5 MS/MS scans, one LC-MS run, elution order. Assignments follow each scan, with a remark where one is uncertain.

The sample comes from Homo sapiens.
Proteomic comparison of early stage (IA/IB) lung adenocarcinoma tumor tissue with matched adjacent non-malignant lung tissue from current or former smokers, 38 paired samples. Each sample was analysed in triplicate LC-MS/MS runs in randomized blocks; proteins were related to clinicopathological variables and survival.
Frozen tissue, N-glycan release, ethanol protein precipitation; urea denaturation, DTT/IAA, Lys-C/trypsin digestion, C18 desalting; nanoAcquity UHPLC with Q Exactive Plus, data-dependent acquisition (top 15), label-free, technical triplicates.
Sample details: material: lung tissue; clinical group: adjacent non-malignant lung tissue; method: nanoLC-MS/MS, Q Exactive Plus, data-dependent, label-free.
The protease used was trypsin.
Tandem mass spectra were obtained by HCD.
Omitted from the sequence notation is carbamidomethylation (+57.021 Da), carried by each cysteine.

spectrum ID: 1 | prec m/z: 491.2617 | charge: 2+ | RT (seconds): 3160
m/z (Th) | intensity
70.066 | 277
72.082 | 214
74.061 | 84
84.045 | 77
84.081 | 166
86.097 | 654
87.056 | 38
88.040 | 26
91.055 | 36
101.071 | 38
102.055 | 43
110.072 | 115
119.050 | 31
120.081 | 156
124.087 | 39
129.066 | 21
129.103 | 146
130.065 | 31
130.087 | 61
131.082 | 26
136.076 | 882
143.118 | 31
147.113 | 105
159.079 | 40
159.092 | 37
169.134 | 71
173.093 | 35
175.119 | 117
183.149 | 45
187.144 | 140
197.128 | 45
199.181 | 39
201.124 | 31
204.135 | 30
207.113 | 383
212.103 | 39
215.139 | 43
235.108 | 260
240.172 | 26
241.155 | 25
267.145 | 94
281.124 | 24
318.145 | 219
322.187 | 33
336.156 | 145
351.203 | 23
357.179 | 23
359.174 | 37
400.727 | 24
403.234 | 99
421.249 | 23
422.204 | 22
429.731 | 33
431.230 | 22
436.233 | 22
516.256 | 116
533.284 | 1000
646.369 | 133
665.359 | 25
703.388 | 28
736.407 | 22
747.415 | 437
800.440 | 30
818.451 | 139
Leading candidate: YATIPNFR
Est. probability: 0.99
Bonds covered: 7 of 7
From protein: Carboxypeptidase A6 (CPA6, Q8N4T0)
Taxon: Homo sapiens
Measured neutral mass: 980.509 Da
Order not fixed by the main ion series: none
Explained peaks:
  175.119 y1
  322.187 y2
  436.233 y3
  533.284 y4
  267.145 y4++
  646.369 y5
  747.415 y6
  818.451 y7
  235.108 b2
  336.156 b3
  516.256 y4-NH3
  800.440 y7-H2O
  400.727 y7-H2O++
  318.145 b3-H2O
  431.230 b4-H2O
  207.113 a2
  173.093 internal AT
  187.144 internal TI-CO
  197.128 internal TI-H2O
  212.103 internal PN
  215.139 internal TI
  359.174 internal PNF
  70.066 immonium P
  74.061 immonium T
  86.097 immonium L/I
  87.056 immonium N
  120.081 immonium F
  136.076 immonium Y

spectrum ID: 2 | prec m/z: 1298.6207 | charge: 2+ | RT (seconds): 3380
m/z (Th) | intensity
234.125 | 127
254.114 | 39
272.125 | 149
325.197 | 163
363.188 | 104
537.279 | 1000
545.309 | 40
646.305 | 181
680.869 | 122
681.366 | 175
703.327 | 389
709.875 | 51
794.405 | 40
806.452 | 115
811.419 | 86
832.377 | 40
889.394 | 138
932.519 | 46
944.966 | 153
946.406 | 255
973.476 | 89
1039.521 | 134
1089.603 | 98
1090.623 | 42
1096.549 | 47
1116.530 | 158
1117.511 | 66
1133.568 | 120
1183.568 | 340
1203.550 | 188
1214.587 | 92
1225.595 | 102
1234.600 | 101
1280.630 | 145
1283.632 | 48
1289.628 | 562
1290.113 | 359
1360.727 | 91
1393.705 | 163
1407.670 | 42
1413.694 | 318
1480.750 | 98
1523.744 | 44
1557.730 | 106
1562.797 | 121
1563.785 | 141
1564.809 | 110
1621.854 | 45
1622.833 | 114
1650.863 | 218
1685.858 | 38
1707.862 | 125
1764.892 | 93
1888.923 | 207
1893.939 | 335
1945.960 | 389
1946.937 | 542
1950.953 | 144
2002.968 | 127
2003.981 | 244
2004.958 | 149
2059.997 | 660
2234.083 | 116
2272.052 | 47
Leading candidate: PARPN(deam)LSGSSAGSPLSGLGGEGPGESEK
Est. probability: 0.90
Bonds covered: 17 of 27
From protein: EMILIN-1 (EMILIN1, Q9Y6C2)
Taxon: Homo sapiens
Measured neutral mass: 2595.227 Da
Order not fixed by the main ion series: P1-A2, P4-N5, L6-G8, S9-A11, G17-L18, P23-E25, S26-E27
Explained peaks:
  363.188 y3
  646.305 y6
  703.327 y7
  832.377 y8
  889.394 y9
  946.406 y10
  1116.530 y12
  1203.550 y13
  1413.694 y15
  1557.730 y17
  2059.997 y23
  2272.052 y25
  1214.587 y26++
  325.197 b3
  537.279 b5
  794.405 b8
  1039.521 b11
  1096.549 b12
  1183.568 b13
  1280.630 b14
  1393.705 b15
  1480.750 b16
  1650.863 b18
  1707.862 b19
  1764.892 b20
  1893.939 b21
  1950.953 b22
  2234.083 b25
  1225.595 b27++
  1289.628 precursor-H2O++
  1290.113 precursor-NH3++

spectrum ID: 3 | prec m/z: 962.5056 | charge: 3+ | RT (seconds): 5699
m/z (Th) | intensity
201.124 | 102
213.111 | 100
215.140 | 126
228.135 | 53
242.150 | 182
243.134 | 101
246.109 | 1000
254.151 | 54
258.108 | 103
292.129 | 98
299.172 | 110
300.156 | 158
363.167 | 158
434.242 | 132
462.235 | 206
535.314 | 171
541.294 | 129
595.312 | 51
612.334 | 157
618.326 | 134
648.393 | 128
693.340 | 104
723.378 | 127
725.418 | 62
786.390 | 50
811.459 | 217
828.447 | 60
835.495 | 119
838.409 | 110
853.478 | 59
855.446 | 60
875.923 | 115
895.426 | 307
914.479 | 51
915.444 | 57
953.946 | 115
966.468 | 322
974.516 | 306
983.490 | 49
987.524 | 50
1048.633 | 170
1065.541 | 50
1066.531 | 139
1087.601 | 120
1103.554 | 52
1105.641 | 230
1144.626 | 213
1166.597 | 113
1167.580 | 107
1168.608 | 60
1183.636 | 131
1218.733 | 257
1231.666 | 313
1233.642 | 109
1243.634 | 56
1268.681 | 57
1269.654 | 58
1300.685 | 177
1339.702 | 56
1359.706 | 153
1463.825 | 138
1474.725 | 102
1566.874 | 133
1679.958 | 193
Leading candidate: LGELQALQSSLQEQQSGLYYLSTTVK as its M+1 isotope
Est. probability: 0.90
Bonds covered: 14 of 25
From protein: Dystrophin (DMD, P11532)
Taxon: Homo sapiens
Measured neutral mass: 2884.495 Da (M+1 peak)
Order not fixed by the main ion series: L1-E3, L4-Q5, S9-Q12, E13-Q14, S22-K26
Explained peaks:
  535.314 y5
  648.393 y6
  811.459 y7
  974.516 y8
  1087.601 y9
  1144.626 y10
  1231.666 y11
  1359.706 y12
  300.156 b3
  541.294 b5
  612.334 b6
  725.418 b7
  853.478 b8
  1268.681 b12
  595.312 b6-NH3

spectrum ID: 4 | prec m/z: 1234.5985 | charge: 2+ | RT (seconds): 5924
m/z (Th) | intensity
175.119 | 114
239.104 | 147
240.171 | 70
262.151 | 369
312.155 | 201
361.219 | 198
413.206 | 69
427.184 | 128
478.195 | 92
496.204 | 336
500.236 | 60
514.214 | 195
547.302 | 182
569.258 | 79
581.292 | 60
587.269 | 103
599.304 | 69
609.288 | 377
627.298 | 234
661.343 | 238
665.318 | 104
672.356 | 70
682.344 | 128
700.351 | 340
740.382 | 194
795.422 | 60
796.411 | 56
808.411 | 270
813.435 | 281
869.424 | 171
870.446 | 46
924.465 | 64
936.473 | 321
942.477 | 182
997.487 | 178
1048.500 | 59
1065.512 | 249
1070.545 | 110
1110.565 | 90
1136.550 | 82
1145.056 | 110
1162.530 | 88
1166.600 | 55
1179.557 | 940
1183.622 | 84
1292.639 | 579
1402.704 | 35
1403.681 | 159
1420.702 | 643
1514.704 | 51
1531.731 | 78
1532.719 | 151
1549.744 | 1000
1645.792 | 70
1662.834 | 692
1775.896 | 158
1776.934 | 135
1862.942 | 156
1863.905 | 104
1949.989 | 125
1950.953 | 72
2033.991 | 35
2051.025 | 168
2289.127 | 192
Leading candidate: (carb)-M(ox)LNTSSLLEQLNEQFNWVSR
Est. probability: 0.99
Bonds covered: 17 of 19
From protein: Clusterin (CLU, P10909)
Taxon: Homo sapiens
Measured neutral mass: 2467.182 Da
Order not fixed by the main ion series: M1-N3
Explained peaks:
  175.119 y1
  262.151 y2
  361.219 y3
  547.302 y4
  661.343 y5
  808.411 y6
  936.473 y7
  1065.512 y8
  1179.557 y9
  1292.639 y10
  1420.702 y11
  1549.744 y12
  1662.834 y13
  1775.896 y14
  1862.942 y15
  1949.989 y16
  2051.025 y17
  1048.500 b9
  1403.681 b12
  1532.719 b13
  1162.530 y9-NH3
  1531.731 y12-H2O
  1645.792 y13-NH3
  2033.991 y17-NH3
  1514.704 b13-H2O

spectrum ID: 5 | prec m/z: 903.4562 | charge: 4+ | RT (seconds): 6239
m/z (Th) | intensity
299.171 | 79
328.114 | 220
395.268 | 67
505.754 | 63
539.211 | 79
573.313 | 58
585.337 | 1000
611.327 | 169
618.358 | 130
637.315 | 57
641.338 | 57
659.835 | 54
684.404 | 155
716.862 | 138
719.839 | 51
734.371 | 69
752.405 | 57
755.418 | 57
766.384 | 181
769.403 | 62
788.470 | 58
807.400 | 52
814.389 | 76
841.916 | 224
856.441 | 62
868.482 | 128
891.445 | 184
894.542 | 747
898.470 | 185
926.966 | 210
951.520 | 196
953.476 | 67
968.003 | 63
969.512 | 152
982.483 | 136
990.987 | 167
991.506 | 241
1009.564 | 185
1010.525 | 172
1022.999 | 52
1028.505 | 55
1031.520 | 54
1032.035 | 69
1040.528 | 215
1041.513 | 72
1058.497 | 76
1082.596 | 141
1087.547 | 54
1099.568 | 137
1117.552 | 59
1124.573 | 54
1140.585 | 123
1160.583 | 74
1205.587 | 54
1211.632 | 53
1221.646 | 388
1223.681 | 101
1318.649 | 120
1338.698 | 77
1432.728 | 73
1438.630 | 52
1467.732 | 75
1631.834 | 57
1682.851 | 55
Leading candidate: GQN(deam)QTQRPFFLNVVQAVSQEGACVYAVSDLRK
Est. probability: 0.35
Lower-ranked matches: GQ(deam)NQTQRPFFLNVVQAVSQEGACVYAVSDLRK, probability 0.25; GQNQTQ(deam)RPFFLNVVQAVSQEGACVYAVSDLRK, probability 0.20; GQNQ(deam)TQRPFFLNVVQAVSQEGACVYAVSDLRK, probability 0.20
From protein: Glutathione hydrolase 5 proenzyme (GGT5, P36269)
Taxon: Homo sapiens
Measured neutral mass: 3609.796 Da
Explained peaks (best match):
  618.358 y5
  788.470 y7
  951.520 y8
  641.338 y11++
  1338.698 y12
  1467.732 y13
  734.371 y13++
  841.916 y15++
  891.445 y16++
  926.966 y17++
  990.987 y18++
  1040.528 y19++
  814.389 b7
  1058.497 b9
  1205.587 b10
  1318.649 b11
  659.835 b11++
  716.862 b12++
  766.384 b13++
  982.483 y18-NH3++
  1031.520 y19-H2O++
  1032.035 y19-NH3++
  807.400 b14-NH3++
  299.171 internal VQA